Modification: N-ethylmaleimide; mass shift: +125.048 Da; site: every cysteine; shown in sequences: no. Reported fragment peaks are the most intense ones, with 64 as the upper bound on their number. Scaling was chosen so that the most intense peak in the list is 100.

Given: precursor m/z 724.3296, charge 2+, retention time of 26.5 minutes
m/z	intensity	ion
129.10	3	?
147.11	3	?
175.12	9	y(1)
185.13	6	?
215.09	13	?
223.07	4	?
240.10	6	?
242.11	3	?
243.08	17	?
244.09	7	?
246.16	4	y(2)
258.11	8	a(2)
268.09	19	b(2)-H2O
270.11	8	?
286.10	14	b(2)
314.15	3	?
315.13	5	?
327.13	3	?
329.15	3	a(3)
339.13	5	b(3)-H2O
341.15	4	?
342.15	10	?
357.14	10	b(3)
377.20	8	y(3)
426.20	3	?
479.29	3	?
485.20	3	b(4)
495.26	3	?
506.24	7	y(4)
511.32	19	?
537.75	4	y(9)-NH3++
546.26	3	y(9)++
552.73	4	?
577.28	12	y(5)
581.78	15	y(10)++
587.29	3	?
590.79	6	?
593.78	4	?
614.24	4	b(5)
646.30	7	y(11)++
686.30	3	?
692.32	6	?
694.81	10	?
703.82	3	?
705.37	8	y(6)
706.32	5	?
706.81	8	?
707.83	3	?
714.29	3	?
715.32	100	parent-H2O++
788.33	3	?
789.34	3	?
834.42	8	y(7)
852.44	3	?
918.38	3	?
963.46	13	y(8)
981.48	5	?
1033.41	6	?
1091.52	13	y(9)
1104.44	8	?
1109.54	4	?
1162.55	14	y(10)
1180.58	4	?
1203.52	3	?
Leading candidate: (+42.01)-NEAQEEKAEMAR
Certainty: probable, 85%
Mods: acetylation on the N-terminus
Chemical formula: C57H94N18O24S
Monoisotopic mass: 1446.6409 Da
Error: +2.6 ppm
Matched intensity: 57%
Cleavages seen: 11 of 11
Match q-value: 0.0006
Organism: Drosophila melanogaster
Observed mass: 1446.645 Da

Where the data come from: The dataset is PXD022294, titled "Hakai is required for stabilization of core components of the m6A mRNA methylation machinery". The sample analysed here came from Drosophila melanogaster. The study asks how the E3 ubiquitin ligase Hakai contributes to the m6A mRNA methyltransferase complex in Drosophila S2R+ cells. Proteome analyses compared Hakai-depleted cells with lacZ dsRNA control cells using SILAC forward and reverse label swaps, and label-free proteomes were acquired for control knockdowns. Conditions of this sample: strain: S2R+; material: cells; silac mix: Hakai knockdown (heavy) vs lacZ control knockdown (light), forward. Peptides were generated by digestion with trypsin. Acquisition: HCD on Q Exactive Plus.